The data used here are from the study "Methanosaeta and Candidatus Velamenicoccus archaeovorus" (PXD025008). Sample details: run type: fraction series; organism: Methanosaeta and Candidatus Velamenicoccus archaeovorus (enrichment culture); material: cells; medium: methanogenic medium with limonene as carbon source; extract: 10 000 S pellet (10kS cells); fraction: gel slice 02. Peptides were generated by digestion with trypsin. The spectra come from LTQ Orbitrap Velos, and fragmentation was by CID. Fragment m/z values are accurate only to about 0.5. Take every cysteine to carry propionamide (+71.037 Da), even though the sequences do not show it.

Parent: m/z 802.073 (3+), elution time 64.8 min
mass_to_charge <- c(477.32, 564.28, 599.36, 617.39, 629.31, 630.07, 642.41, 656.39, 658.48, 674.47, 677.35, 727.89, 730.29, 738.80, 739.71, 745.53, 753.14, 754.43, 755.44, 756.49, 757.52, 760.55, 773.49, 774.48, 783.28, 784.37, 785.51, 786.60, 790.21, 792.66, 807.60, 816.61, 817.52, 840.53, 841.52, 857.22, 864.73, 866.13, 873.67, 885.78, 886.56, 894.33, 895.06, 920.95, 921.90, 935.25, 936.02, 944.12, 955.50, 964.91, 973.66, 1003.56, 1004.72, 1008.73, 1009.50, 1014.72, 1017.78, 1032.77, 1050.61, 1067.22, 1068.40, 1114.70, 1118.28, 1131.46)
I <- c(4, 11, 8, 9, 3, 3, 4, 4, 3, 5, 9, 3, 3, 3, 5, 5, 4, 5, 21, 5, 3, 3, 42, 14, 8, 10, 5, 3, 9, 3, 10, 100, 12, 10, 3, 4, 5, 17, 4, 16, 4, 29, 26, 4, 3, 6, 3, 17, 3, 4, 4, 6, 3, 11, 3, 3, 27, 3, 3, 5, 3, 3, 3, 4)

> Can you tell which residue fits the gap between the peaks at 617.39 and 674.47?
Gap of 57.08 observed, consistent with residue mass 57.02 for glycine (G).

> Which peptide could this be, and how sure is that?
GITVFVGVPGTSSAQYYLSNTDK
Estimated confidence: 0.99
Next best: none

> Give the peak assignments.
{"816.61": "y15^2", "773.49": "b8", "894.33": "y17^2", "1017.78": "y19^2", "755.44": "b8-H2O", "866.13": "y16^2", "944.12": "y18^2", "774.48": "b8 M+1", "1008.73": "y19-H2O^2", "564.28": "y5", "807.60": "y15-H2O^2", "840.53": "y7", "617.39": "b6", "677.35": "y6", "599.36": "b6-H2O", "783.28": "b16^2", "1003.56": "y8", "756.49": "b8-H2O M+1", "674.47": "b7", "1067.22": "y20^2", "1131.46": "y9", "477.32": "y4", "656.39": "b7-H2O", "1004.72": "y8 M+1", "841.52": "y7 M+1"}